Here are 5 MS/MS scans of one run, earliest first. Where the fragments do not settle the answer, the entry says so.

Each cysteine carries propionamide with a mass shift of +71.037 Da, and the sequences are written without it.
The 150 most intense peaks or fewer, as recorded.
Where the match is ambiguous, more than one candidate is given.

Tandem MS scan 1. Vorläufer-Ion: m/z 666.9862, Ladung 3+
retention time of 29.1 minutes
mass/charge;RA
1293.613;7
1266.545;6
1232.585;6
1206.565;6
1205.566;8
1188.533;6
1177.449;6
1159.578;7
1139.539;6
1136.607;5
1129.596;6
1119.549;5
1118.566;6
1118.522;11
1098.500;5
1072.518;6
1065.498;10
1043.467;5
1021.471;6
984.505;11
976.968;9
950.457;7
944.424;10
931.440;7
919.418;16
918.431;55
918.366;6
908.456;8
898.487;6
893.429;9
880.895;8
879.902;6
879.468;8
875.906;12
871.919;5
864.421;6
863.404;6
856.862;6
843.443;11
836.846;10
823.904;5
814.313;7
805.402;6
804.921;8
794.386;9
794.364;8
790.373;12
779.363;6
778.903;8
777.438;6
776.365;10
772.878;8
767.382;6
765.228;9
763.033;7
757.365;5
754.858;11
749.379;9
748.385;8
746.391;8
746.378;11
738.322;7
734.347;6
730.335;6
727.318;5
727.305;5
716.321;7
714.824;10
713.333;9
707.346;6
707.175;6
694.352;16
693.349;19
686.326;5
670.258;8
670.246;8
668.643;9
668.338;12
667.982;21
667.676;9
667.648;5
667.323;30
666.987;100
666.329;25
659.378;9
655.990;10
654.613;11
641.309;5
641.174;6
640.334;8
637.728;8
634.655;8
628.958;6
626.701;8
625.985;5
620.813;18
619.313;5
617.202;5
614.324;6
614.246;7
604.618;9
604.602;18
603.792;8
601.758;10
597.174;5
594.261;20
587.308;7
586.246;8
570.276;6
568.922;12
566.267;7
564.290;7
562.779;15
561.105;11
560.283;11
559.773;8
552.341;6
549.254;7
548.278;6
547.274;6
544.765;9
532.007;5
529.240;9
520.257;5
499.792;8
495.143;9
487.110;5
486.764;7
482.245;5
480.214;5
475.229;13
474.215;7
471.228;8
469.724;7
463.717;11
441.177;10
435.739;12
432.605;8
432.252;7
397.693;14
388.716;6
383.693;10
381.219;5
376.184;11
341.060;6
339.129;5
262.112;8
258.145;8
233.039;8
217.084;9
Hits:
1. HINNN(+0.98)LSSSLGDAQDEKR | 55%
2. HIN(+0.98)NNLSSSLGDAQDEKR | 25%
3. HINN(+0.98)NLSSSLGDAQDEKR | 15%
Protein: Protein FAM171B (FAM171B, Q6P995); Protein's organism: Homo sapiens
Assigned peaks, assuming the first: y3 (432.252), y4 (547.274), y6 (746.378), y8 (918.431), y10 (1118.522), y10²⁺ (559.773), y11 (1205.566), y17²⁺ (931.440), b5 (594.261), b6 (707.346), b7 (794.386), b7²⁺ (397.693), y11-NH3 (1188.533), b7-H2O (776.365), b8-H2O (863.404), a5 (566.267), prec³⁺ (666.987), prec³⁺ isotope (667.323), y11 isotope (1206.565)

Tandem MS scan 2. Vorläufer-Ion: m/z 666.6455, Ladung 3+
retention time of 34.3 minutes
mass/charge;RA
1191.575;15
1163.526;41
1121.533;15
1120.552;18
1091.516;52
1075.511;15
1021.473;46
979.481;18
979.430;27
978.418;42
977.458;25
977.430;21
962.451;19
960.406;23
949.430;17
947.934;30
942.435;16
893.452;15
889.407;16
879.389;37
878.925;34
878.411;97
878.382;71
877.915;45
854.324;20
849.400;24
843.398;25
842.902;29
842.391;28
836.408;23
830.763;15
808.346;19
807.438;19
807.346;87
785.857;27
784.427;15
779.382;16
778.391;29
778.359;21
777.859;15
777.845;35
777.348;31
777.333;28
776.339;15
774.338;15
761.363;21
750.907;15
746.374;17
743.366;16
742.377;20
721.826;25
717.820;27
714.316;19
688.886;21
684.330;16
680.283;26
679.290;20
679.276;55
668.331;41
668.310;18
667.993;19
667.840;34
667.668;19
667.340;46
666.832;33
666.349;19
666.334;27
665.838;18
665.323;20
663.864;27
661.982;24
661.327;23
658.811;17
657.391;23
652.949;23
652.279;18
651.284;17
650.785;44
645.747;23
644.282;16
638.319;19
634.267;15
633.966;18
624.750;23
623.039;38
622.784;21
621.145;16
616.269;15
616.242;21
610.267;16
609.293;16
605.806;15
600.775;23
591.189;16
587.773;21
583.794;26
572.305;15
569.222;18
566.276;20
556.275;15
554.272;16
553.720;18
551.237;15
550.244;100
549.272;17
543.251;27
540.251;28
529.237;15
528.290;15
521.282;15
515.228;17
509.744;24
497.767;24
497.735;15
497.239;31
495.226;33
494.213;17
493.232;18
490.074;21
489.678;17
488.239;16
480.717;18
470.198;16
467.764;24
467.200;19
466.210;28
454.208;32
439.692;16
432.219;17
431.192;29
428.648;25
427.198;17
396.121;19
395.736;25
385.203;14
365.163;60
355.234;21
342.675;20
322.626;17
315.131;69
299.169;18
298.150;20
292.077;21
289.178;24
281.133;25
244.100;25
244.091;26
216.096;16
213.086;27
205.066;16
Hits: no peptide assigned

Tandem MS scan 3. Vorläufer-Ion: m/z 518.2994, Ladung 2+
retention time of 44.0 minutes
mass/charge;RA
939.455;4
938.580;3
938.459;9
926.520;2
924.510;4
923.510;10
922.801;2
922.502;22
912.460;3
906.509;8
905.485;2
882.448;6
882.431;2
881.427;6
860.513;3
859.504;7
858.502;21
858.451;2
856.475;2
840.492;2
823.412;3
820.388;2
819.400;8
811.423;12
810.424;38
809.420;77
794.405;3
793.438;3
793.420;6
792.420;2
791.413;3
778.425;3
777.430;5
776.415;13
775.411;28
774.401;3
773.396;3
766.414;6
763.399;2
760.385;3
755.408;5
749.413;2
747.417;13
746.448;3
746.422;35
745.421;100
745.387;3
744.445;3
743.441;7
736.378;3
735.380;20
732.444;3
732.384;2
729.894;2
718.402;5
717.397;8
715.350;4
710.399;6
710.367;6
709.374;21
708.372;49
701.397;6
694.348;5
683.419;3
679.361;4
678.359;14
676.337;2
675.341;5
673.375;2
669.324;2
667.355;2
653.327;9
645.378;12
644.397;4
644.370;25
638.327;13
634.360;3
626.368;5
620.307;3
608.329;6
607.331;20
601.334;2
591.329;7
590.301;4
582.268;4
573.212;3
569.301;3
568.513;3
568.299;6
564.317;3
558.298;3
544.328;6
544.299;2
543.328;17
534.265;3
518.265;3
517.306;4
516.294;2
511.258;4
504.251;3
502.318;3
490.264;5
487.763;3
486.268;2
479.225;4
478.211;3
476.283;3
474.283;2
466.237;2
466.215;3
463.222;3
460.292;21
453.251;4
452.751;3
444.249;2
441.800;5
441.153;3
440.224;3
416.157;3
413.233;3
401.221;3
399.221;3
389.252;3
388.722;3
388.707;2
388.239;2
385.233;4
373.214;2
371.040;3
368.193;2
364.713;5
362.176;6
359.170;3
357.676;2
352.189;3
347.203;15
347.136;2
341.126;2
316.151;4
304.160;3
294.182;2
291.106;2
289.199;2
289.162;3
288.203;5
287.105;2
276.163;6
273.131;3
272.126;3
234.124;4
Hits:
1. ILTTM(+15.99)LATR | 99%
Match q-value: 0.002
Assigned peaks: y2 (276.163), y3 (347.203), y4 (460.292), y5 (607.331), y5²⁺ (304.160), y6 (708.372), y7 (809.420), y8 (922.502), y5-CH4SO (543.328), y5-NH3 (590.301), y6-CH4SO (644.370), y7-CH4SO (745.421), y7-H2O (791.413), y8-CH4SO (858.502), y8-NH3 (905.485), y8-H2O²⁺ (452.751), b5-H2O (558.298), internal TM(+15.99)L (362.176), internal LTTM(+15.99) (463.222), y5-CH4SO isotope (544.328), y5 isotope (608.329), y6-CH4SO isotope (645.378), y6 isotope (709.374), y7-CH4SO isotope (746.422), y7-H2O isotope (792.420), y7 isotope (810.424), y7 2nd isotope (811.423), y8-CH4SO isotope (859.504), y8-CH4SO 2nd isotope (860.513), y8 isotope (923.510), y8 2nd isotope (924.510)

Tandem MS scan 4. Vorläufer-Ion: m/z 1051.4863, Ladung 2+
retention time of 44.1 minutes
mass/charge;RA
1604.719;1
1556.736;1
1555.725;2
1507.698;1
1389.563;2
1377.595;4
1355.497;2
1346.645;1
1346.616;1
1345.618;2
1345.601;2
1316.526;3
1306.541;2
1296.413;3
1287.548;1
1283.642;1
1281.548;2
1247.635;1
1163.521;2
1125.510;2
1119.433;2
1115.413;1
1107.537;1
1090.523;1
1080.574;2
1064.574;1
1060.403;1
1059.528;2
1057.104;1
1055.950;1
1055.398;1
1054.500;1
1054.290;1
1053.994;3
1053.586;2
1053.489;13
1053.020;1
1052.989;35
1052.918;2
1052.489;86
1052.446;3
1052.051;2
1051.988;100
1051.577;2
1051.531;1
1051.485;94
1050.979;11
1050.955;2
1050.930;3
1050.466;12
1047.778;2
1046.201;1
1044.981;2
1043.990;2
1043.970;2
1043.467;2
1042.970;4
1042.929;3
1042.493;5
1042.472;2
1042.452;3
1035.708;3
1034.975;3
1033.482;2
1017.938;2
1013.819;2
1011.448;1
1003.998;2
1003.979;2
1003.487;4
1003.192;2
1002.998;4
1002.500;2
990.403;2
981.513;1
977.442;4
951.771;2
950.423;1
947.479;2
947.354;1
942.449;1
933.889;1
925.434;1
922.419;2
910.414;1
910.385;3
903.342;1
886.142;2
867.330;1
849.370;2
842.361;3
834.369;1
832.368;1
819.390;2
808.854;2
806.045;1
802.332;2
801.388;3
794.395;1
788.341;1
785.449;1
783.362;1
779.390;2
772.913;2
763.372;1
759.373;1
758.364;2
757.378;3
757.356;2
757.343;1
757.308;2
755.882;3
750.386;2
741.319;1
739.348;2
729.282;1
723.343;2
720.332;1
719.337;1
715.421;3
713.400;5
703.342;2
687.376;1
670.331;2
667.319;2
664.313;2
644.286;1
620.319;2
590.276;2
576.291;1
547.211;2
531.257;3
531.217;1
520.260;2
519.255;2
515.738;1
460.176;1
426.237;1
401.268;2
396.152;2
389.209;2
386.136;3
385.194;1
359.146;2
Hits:
1. MGPSSSPIPSPSPS(+79.97)PTDPKR | 60%
Assigned peaks: y6 (713.400), y8 (977.442), y12 (1345.618), y14 (1555.725), b5 (460.176), b6 (547.211), b8 (757.356), b12 (1125.510), b14 (1389.563), y12-H3PO4 (1247.635), y12-H2O²⁺ (664.313), y15-H3PO4²⁺ (772.913), b8-H2O (739.348), b17-H3PO4 (1604.719), prec-H3PO4²⁺ (1002.500), prec-H2O²⁺ (1042.472), prec-NH3²⁺ (1042.970), prec²⁺ (1051.485), b8 isotope (758.364), b8 2nd isotope (759.373), prec-NH3²⁺ isotope (1043.467), prec-NH3²⁺ 2nd isotope (1043.970), prec²⁺ isotope (1051.988), prec²⁺ 2nd isotope (1052.489), prec²⁺ 3rd isotope (1052.989), y12 isotope (1346.616), y14 isotope (1556.736)

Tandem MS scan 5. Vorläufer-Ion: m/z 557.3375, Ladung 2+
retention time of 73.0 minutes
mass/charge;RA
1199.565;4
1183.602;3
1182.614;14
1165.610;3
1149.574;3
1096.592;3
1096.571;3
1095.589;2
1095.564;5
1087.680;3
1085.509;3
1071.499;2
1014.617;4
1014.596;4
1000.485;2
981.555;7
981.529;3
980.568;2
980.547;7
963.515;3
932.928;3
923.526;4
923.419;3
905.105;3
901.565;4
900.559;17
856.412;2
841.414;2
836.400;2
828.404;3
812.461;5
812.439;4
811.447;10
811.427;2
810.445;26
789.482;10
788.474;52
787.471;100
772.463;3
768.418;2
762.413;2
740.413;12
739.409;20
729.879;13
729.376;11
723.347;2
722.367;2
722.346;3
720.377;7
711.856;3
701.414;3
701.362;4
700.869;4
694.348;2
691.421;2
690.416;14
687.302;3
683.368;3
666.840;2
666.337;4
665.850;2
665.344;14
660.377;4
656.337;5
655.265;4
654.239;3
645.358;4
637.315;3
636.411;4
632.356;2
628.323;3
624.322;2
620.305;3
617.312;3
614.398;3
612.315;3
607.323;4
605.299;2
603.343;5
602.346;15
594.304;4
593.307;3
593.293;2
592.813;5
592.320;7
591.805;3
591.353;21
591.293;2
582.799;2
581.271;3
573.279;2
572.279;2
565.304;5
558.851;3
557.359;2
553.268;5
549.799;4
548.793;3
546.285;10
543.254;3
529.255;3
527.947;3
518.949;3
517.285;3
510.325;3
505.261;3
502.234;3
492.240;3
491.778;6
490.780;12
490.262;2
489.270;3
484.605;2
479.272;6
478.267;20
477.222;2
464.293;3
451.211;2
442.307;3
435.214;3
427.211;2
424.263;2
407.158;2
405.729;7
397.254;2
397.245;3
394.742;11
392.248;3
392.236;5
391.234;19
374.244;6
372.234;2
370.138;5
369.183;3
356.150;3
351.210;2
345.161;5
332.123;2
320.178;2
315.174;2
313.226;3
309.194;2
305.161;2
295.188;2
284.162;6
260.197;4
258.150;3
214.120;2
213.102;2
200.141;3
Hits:
1. VNLPVISPFK | 99%
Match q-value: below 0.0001; Protein: Inositol-trisphosphate 3-kinase A (ITPKA, P23677); Protein's organism: Homo sapiens
Assigned peaks: y3 (391.234), y4 (478.267), y5 (591.353), y6 (690.416), y7 (787.471), y8 (900.559), y9 (1014.596), b2 (214.120), b4 (424.263), b6 (636.411), b3-H2O (309.194), internal PVIS (397.245), y3 isotope (392.236), y4 isotope (479.272), y6 isotope (691.421), y7 isotope (788.474), y7 2nd isotope (789.482), y8 isotope (901.565)

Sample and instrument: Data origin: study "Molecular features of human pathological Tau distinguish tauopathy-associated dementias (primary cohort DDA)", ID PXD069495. Sample organism: Homo sapiens. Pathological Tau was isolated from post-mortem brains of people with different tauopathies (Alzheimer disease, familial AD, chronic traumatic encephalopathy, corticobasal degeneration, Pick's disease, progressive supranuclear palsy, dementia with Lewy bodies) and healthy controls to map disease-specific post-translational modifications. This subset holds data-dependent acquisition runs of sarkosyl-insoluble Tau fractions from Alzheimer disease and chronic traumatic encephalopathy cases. The sample: material: cerebral cortex; clinical group: chronic traumatic encephalopathy; extract: sarkosyl-insoluble fraction. The digesting enzyme was trypsin. The peptides were measured on timsTOF Pro.